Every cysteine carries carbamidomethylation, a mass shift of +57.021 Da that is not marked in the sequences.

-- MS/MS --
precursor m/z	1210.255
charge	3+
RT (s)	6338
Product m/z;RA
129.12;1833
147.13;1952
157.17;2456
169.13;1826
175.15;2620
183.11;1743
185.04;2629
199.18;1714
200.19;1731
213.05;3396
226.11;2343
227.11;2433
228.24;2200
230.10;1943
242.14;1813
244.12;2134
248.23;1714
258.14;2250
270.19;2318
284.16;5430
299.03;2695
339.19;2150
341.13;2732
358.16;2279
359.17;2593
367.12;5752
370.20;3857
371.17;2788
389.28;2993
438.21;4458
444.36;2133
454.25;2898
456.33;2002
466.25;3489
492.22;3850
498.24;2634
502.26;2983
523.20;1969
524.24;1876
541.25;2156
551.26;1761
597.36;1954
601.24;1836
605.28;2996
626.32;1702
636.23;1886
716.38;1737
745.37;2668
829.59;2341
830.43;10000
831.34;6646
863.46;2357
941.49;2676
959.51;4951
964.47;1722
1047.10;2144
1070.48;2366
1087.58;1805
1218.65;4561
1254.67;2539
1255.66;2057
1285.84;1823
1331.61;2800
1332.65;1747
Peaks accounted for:
- y1 +K, 147.13
- y2 +T, 248.23
- y4 +DE, 492.22
- y5 +L, 605.28
- y6++ +Q, 367.12
- y7 +P, 830.43
- y8 +E, 959.51
- y9 +Q, 1087.58
- y10 +M, 1218.65
- y11 +L, 1331.61
- b4, 389.28
- b5 +L, 502.26
- b7 +DQ, 745.37
- b10 +PNN, 1070.48
- b19++, 964.47
- y1-H2O, 129.12
- y3-H2O, 359.17
- y6-NH3, 716.38
- y8-H2O, 941.49
- y7 isotope, 831.34
- y11 isotope, 1332.65
What it could be:
1. IM(+15.99)AGLDQPNNGDAFLAPDATVGILMQEPQLDETK (confidence 0.90)
Elemental formula: C156H250N40O55S2
Monoisotopic mass: 3627.7437 Da
Intensity explained: 40%
Taxon: Mycolicibacterium smegmatis
Observed mass: 3627.743 Da
Order not fixed by the main ion series: I1-G4, D6-Q7, P8-N10, G11-A19, T20-I23, D31-E32

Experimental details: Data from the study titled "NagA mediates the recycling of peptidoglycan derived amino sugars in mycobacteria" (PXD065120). The sample was obtained from Mycolicibacterium smegmatis. The sample: material: whole cells; medium: Middlebrook 7H9; time: mid-exponential phase (OD600 0.8); genotype: nagA deletion mutant. The proteins underwent trypsin digestion. The instrument was Orbitrap Fusion. Fragment tolerance: 0.5 m/z.